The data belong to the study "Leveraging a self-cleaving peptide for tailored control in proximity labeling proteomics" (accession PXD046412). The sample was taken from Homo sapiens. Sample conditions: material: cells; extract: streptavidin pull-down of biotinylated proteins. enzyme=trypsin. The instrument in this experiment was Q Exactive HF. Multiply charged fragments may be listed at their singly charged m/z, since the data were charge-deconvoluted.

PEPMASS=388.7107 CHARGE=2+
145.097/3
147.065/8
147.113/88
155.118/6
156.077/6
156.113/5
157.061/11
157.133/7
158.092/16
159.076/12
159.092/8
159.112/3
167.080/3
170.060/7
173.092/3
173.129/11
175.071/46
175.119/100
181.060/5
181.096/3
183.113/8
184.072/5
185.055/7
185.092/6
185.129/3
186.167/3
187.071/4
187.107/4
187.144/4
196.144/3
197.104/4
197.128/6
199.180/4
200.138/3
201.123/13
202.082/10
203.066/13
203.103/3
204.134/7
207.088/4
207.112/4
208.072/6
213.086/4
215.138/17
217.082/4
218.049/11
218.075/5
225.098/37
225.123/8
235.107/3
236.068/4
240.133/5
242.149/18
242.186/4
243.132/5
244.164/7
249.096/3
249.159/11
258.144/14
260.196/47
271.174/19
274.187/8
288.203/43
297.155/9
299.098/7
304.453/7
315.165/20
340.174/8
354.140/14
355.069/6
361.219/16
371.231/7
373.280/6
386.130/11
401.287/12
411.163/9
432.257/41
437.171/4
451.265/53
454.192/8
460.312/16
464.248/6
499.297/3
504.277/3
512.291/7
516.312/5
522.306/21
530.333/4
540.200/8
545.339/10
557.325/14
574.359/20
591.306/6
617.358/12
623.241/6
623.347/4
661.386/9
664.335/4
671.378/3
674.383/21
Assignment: DSNSIIK (99%)
Calculated monoisotopic mass: 775.4076 Da; Protein's organism: Homo sapiens; Observed mass: 775.407 Da; Residues whose order the peaks leave open: none
Peak annotations:
147.113	y1
175.071	a2
185.055	b2-H2O
203.066	b2
242.186	y2-H2O
260.196	y2
297.155	internal NSI-H2O
299.098	b3-H2O
315.165	internal NSI
373.280	y3
386.130	b4-H2O
460.312	y4
557.325	y5-NH3
574.359	y5
661.386	y6